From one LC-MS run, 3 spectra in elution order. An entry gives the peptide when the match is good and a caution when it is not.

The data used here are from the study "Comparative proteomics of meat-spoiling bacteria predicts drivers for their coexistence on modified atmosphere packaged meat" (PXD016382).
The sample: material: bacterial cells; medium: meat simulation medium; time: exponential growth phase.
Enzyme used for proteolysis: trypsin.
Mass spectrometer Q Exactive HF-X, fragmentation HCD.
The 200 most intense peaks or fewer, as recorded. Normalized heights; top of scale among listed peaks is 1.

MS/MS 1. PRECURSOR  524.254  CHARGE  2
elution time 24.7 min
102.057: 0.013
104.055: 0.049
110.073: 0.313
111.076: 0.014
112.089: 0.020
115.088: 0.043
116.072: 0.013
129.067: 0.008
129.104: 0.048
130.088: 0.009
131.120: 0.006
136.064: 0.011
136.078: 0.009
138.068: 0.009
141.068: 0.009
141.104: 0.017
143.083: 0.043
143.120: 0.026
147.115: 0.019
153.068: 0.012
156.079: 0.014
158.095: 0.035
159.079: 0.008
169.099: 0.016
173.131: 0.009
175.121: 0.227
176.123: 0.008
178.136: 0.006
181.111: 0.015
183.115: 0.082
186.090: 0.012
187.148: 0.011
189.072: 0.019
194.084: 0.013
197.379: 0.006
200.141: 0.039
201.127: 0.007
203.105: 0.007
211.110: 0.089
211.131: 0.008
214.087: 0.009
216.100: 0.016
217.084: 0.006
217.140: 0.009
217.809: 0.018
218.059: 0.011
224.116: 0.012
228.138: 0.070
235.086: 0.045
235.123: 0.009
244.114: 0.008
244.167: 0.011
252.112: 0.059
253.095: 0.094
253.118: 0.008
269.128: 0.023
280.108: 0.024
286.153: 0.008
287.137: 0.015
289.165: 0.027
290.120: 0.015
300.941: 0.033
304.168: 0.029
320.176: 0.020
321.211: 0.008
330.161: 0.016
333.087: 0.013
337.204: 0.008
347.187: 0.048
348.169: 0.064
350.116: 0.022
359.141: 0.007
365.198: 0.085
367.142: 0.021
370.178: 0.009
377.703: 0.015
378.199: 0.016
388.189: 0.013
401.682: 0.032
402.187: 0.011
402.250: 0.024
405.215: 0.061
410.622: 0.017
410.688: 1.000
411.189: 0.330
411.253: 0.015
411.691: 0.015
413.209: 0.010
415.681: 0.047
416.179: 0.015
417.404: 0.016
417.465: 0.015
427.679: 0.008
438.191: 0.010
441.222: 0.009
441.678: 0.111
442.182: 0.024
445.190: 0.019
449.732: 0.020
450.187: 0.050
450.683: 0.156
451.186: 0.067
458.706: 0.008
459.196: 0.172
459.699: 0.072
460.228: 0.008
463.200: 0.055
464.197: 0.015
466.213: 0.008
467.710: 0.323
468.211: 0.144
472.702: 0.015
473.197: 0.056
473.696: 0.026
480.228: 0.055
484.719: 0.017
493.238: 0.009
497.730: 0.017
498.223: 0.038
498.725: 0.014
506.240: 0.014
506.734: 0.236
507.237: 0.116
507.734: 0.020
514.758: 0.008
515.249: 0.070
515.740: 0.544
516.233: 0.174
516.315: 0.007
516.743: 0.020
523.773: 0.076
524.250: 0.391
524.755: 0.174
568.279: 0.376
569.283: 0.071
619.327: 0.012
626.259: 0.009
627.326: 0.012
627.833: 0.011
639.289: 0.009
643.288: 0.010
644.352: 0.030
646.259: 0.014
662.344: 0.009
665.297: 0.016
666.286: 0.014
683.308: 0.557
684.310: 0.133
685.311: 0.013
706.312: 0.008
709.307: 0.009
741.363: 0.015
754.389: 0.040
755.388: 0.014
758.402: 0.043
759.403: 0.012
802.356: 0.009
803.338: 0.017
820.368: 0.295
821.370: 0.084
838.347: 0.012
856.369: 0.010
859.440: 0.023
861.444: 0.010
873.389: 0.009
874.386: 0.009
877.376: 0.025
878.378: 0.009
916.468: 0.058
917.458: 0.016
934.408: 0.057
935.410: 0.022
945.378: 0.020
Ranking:
1. LNHDYTER 99%
Peptide ends: one end was not made by the enzyme
Ions assigned: imm. E at 102.057; imm. H at 110.073; imm. H M+1 at 111.076; imm. R-NH3 at 112.089; imm. Y at 136.078; y1-NH3 at 158.095; y1 at 175.121; y1 M+1 at 176.123; a2 at 200.141; b2-NH3 at 211.110; int NH-CO at 224.116; b2 at 228.138; int NH at 252.112; int HD at 253.095; int NH M+1 at 253.118; y2-H2O at 286.153; y2-NH3 at 287.137; y2 at 304.168; a3 at 337.204; b3-H2O at 347.187; b3-NH3 at 348.169; b3 at 365.198; int NHD at 367.142; y3-NH3 at 388.189; y6-H2O 2+ at 401.682; y6-H2O 2+ M+1 at 402.187; y3 at 405.215; y6 2+ at 410.688; y6 2+ M+1 at 411.189; y6 2+ M+2 at 411.691; y7-H2O 2+ at 458.706; y7-NH3 2+ at 459.196; y7-NH3 2+ M+1 at 459.699; b4-NH3 at 463.200; y7 2+ at 467.710; y7 2+ M+1 at 468.211; b4 at 480.228; precursor-H2O 2+ at 515.249; precursor-NH3 2+ at 515.740; precursor 2+ at 524.250; precursor 2+ M+1 at 524.755; y4 at 568.279; y4 M+1 at 569.283; b5-NH3 at 626.259; b5 at 643.288; y5-H2O at 665.297; y5-NH3 at 666.286; y5 at 683.308; y5 M+1 at 684.310; y5 M+2 at 685.311; y6-H2O at 802.356; y6-NH3 at 803.338; y6 at 820.368; y6 M+1 at 821.370; b7 at 873.389; b7 M+1 at 874.386; y7 at 934.408; y7 M+1 at 935.410

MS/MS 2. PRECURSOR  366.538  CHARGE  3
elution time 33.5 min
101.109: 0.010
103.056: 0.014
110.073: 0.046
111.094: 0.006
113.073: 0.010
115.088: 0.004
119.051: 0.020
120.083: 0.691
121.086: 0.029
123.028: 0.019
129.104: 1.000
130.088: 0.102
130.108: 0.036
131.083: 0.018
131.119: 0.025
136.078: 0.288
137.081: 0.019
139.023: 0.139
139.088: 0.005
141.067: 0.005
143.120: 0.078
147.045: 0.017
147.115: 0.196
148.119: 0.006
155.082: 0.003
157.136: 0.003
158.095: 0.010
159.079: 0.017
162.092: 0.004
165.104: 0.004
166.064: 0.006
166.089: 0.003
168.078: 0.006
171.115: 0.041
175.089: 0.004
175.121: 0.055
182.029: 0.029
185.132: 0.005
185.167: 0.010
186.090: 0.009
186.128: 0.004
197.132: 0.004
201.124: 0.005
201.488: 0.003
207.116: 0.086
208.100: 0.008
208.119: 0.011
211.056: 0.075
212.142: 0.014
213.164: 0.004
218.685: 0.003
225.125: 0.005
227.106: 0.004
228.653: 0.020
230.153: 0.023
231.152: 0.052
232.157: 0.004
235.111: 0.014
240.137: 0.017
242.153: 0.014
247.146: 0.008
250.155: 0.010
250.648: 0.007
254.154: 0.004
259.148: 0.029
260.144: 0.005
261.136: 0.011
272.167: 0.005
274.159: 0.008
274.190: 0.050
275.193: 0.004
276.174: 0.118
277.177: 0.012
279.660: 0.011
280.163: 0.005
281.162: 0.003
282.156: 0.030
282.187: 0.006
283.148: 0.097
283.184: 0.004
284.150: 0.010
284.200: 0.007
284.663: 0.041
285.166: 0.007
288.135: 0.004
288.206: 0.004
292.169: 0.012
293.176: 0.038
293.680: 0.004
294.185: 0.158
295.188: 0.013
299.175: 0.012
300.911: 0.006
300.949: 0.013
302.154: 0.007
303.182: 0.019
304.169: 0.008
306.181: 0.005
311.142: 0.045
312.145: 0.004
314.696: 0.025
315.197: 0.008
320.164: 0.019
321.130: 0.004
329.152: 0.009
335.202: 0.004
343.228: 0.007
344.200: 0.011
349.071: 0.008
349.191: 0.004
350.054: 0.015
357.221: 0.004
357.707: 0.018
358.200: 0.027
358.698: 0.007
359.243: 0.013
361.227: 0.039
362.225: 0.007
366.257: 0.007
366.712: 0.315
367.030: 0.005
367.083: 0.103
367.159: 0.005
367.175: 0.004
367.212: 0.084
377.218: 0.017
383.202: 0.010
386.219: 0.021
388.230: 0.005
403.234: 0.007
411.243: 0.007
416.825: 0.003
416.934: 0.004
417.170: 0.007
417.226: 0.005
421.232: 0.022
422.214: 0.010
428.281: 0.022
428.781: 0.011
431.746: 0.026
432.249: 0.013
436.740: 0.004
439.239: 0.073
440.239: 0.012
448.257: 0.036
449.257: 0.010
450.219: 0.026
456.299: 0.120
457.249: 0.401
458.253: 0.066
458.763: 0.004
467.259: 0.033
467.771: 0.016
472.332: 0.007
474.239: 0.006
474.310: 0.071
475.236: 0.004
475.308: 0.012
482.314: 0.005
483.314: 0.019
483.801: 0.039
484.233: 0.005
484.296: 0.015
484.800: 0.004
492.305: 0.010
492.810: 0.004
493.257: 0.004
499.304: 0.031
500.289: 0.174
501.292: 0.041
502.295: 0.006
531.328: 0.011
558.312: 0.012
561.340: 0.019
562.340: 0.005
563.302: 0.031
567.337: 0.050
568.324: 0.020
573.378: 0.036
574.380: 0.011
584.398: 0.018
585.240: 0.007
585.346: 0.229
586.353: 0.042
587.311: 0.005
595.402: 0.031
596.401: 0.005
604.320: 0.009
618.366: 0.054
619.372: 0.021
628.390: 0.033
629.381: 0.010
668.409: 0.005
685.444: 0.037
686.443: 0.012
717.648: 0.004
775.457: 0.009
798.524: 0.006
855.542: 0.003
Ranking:
1. YASFKPEVR isolated at M+1 65%
Ions assigned: imm. K at 101.109; imm. F at 120.083; imm. F M+1 at 121.086; imm. Y at 136.078; imm. Y M+1 at 137.081; y1-NH3 at 158.095; y1 at 175.121; a2 at 207.116; a2 M+1 at 208.119; b2 at 235.111; y4 2+ at 250.648; y2 at 274.190; y2 M+1 at 275.193; y5-NH3 2+ at 306.181; y5 2+ at 314.696; y5 2+ M+1 at 315.197; y6 2+ at 388.230; y3 at 403.234; y7 2+ at 431.746; y7 2+ M+1 at 432.249; y8 2+ at 467.259; y4 at 500.289; y4 M+1 at 501.292; y4 M+2 at 502.295; y5 at 628.390; y6 at 775.457

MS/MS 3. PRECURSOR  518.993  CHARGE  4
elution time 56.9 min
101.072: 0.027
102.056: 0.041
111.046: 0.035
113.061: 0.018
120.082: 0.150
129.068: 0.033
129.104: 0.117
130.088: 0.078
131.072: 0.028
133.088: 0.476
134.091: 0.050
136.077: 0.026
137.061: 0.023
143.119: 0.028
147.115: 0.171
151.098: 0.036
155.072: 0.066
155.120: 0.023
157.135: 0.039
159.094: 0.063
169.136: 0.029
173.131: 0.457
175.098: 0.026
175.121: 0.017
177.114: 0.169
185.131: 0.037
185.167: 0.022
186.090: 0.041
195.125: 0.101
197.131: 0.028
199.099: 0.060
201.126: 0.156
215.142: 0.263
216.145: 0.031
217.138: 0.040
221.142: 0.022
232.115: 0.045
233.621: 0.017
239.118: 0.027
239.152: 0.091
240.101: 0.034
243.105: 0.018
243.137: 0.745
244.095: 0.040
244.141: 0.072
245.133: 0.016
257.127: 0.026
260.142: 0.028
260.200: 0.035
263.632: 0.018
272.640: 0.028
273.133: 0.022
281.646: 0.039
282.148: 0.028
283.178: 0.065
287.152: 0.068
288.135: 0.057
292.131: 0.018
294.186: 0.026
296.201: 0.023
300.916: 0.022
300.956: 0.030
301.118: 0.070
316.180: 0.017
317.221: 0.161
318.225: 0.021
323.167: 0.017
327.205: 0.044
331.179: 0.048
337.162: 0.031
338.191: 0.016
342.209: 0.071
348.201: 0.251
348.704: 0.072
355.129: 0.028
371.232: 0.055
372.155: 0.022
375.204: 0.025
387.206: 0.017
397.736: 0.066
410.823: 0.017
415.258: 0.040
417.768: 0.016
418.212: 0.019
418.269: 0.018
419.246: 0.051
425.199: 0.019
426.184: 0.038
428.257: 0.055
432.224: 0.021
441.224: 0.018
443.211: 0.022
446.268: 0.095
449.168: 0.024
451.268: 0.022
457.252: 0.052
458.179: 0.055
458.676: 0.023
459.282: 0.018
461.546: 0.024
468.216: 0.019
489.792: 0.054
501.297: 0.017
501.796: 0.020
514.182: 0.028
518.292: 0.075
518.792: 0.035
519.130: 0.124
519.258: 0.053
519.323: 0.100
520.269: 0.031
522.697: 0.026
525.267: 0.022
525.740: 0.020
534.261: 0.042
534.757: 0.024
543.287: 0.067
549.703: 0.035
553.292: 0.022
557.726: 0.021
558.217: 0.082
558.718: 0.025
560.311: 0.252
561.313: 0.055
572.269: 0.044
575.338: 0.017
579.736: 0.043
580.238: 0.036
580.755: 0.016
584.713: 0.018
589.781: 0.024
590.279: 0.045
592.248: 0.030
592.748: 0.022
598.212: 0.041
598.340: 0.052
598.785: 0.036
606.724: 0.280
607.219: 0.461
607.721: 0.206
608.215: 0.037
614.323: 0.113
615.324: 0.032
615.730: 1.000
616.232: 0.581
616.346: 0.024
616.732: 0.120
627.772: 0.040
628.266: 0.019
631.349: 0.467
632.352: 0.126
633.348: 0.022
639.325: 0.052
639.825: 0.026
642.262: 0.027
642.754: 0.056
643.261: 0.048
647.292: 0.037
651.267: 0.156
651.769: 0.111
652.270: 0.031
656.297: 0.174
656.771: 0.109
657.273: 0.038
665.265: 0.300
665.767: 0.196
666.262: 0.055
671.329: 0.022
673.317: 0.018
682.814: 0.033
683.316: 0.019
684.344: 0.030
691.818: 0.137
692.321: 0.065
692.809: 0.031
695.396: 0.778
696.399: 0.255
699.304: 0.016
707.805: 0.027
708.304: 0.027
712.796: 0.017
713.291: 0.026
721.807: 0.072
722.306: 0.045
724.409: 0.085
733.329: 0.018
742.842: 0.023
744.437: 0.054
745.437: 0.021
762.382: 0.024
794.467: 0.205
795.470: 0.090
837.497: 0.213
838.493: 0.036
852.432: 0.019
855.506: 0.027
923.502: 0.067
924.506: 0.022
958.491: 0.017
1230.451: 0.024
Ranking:
1. QQWFTADEADVLANEGLK with a calcium ion in place of two protons (+37.947 Da) (unlocalised) 90%
Ions assigned: a1 at 101.072; imm. E at 102.056; imm. F at 120.082; y1-H2O at 129.104; y1-NH3 at 130.088; y1 at 147.115; imm. W at 159.094; b2-H2O at 239.118; b2-NH3 at 240.101; b2 at 257.127; y2 at 260.200; int NEG at 301.118; y6 2+ at 316.180; y3 at 317.221; y3 M+1 at 318.225; int ANEG at 372.155; b3-H2O at 425.199; b3-NH3 at 426.184; y4-H2O at 428.257; b3 at 443.211; y4 at 446.268; y5-NH3 at 543.287; y5 at 560.311; y5 M+1 at 561.313; b4-H2O at 572.269; y11-H2O 2+ at 589.781; b4 at 590.279; y11 2+ at 598.785; y6-NH3 at 614.323; y6-NH3 M+1 at 615.324; y6 at 631.349; y6 M+1 at 632.352; y12-H2O 2+ at 647.292; y12 2+ at 656.297; b5-H2O at 673.317; y13-H2O 2+ at 682.814; y13-H2O 2+ M+1 at 683.316; y13 2+ at 691.818; y13 2+ M+1 at 692.321; y7 at 744.437; y7 M+1 at 745.437; b10 at 1230.451